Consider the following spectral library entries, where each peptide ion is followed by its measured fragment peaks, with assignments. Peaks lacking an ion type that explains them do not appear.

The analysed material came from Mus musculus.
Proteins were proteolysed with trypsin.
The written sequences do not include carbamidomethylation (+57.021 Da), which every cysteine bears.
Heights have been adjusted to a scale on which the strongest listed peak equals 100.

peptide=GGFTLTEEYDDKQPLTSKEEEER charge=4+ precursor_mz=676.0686
101.071:5% <immonium Q>, 120.081:100% <immonium F>, 136.076:10% <immonium Y>, 175.119:11% <y1>, 187.144:26% <internal TL-CO>
203.102:11% <internal TE-CO>, 215.139:13% <internal TL>, 221.128:7% <internal FT-CO>, 231.095:13% <internal TE>, 249.123:7% <internal FT>
262.118:9% <b3>, 304.161:13% <y2>, 345.155:10% <b4-H2O>, 360.140:7% <internal TEE>, 363.166:9% <b4>
504.234:6% <y8^2>, 562.246:6% <y4>, 609.303:19% <y10^2>, 664.820:7% <y11-NH3^2>, 691.289:13% <y5>
708.987:5% <y17^3>, 742.674:22% <y18^3>, 780.369:8% <y19^3>, 794.893:6% <y13^2>, 814.051:5% <y20^3>
852.407:8% <y14^2>, 906.414:11% <y7>, 933.942:13% <y15^2>, 1007.462:15% <y8>, 1062.982:7% <y17^2>
1113.510:11% <y18^2>, 1217.601:22% <y10>
ID confidence: 0.99